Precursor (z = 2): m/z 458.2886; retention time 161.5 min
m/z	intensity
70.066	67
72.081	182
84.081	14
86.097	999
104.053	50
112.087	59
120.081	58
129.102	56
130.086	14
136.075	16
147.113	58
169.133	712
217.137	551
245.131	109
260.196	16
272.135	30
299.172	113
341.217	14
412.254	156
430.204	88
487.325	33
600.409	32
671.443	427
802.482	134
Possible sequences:
  LMAINLLK | high
Modifications: none
Formula: C42H78N10O10S
Theoretical neutral mass: 914.5623 Da
Mass error: +0.4 ppm
Cleavages seen: 6 of 7
Assigned peaks: {"147.11": "y1", "260.20": "y2", "487.33": "y4", "600.41": "y5", "671.44": "y6", "802.48": "y7", "245.13": "b2", "129.10": "y1-H2O", "130.09": "y1-NH3", "217.14": "a2", "299.17": "int. AIN", "341.22": "int. INL", "412.25": "int. AINL", "84.08": "imm(K-NH3)", "86.10": "imm(L/I)", "104.05": "imm(M)"}

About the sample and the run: Origin (species): Pseudomonas putida KT2440. Conditions of this sample: strain: PaW85 (KT2440 isogenic); material: whole cells; genotype: wild type; medium: M9 glucose + casamino acids; time: mid-log phase. Proteins were subjected to digestion with trypsin. Spectrometer: LTQ Orbitrap XL.